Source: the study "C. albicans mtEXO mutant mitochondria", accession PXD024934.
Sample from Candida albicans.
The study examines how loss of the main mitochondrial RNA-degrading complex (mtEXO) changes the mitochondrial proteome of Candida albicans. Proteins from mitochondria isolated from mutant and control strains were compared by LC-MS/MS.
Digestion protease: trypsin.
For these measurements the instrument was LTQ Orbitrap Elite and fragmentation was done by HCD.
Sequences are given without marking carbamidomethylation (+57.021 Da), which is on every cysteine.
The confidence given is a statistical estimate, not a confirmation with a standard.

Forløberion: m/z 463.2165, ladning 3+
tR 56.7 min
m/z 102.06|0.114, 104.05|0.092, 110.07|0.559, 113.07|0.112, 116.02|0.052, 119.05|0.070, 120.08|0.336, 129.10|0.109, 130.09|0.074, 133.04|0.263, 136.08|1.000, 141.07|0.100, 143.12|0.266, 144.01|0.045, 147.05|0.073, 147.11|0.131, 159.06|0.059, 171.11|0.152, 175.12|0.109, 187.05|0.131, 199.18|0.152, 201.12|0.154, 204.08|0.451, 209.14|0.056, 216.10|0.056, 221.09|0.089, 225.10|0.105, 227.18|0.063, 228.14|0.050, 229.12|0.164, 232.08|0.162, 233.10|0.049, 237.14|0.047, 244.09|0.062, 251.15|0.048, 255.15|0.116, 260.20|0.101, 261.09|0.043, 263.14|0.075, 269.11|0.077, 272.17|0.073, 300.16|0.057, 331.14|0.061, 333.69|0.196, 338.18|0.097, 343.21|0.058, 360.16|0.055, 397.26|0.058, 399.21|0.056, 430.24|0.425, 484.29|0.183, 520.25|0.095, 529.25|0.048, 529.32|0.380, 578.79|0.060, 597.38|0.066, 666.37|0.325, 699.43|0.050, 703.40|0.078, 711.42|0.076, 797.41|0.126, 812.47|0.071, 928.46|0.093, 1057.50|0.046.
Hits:
- CAVEMMHVSAPR, probability 99%
Molecular formula: C56H94N18O17S3; Calculated monoisotopic mass: 1386.6206 Da; Precursor error: +5.1 ppm; Explained intensity: 57%; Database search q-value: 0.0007; Source protein: Fesur1p (FESUR1, Q5ADP7); Position in protein: 99-110; Measured neutral mass: 1386.628 Da; Specificity: one end was not made by the enzyme
Labelled peaks: 102.06 = imm. E; 104.05 = imm. M; 110.07 = imm. H; 133.04 = a1; 143.12 = int(AV-CO); 171.11 = int(AV); 175.12 = y1; 201.12 = int(VE-CO); 204.08 = a2; 209.14 = int(HV-CO); 229.12 = int(VE); 232.08 = b2; 233.10 = int(EM-CO); 237.14 = int(HV); 255.15 = y2-NH3; 261.09 = int(EM); 269.11 = int(MH); 272.17 = y2; 300.16 = int(AVE); 331.14 = b3; 333.69 = y6++; 343.21 = y3; 360.16 = int(VEM); 399.21 = y7++; 430.24 = y4; 520.25 = y9-H2O++; 529.25 = y9++; 529.32 = y5; 578.79 = y10++; 666.37 = y6; 797.41 = y7; 928.46 = y8; 1057.50 = y9